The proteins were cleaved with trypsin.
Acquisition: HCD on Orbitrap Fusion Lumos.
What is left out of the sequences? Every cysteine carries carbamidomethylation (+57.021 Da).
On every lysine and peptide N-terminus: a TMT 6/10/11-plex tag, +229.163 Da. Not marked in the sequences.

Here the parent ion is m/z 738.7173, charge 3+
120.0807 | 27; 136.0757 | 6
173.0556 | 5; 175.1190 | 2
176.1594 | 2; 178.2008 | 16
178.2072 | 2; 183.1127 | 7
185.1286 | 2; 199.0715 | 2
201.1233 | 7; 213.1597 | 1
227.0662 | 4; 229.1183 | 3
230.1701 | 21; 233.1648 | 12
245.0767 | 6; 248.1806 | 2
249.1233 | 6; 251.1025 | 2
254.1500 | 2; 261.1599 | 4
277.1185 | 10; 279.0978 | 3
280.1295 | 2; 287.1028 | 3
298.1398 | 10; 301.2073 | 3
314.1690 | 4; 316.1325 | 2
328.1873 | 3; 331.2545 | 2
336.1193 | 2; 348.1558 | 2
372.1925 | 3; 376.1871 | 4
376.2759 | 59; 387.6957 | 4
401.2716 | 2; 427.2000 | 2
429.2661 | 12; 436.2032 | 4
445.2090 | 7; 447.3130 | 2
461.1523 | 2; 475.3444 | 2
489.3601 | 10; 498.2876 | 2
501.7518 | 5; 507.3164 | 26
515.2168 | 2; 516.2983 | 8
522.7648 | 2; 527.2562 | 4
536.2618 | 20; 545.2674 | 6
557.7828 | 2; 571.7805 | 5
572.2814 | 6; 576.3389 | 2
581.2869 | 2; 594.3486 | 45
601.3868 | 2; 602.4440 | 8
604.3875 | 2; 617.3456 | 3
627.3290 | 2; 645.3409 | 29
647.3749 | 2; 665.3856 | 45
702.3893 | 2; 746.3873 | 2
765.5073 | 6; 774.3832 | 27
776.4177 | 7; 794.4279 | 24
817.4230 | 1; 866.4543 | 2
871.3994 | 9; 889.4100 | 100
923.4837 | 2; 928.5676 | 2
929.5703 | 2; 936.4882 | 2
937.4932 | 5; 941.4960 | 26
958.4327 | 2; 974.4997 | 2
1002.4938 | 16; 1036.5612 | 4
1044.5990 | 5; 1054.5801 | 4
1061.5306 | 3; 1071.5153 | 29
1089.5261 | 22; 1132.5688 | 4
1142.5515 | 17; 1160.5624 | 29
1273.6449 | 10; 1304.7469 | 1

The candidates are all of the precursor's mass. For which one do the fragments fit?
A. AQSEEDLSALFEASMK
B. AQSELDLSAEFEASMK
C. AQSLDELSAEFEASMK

Option A: AQSEEDLSALFEASMK. b and y ions matched to peaks: 17 for A, 11 for B and 10 for C.

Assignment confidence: 0.99
Fragment assignments: 889.4100 = b6, 376.2759 = y1, 665.3856 = y4, 594.3486 = y3, 1071.5153 = b8-H2O, 645.3409 = b4, 1160.5624 = b9, 774.3832 = b5, 120.0807 = immonium F, 507.3164 = y2, 941.4960 = y6, 794.4279 = y5, 1089.5261 = b8, 230.1701 = cleaved tag, 1142.5515 = b9-H2O, 1002.4938 = b7, 429.2661 = b2, 233.1648 = int(LF-CO), 277.1185 = int(FE), 1273.6449 = b10, 871.3994 = b6-H2O, 516.2983 = b3, 201.1233 = int(LS), 776.4177 = y5-H2O, 183.1127 = int(LS-H2O), 249.1233 = int(FE-CO), 245.0767 = int(ED), 261.1599 = int(LF), 1054.5801 = y7, 1132.5688 = a9, 1036.5612 = y7-H2O, 227.0662 = int(ED-H2O), 229.1183 = int(DL), 617.3456 = a4, 301.2073 = b1, 1061.5306 = a8, 498.2876 = b3-H2O, 746.3873 = a5, 647.3749 = y4-H2O, 461.1523 = int(SEED), 974.4997 = a7, 576.3389 = y3-H2O, 627.3290 = b4-H2O, 923.4837 = y6-H2O, 185.1286 = int(AL), 348.1558 = int(FEA), 401.2716 = a2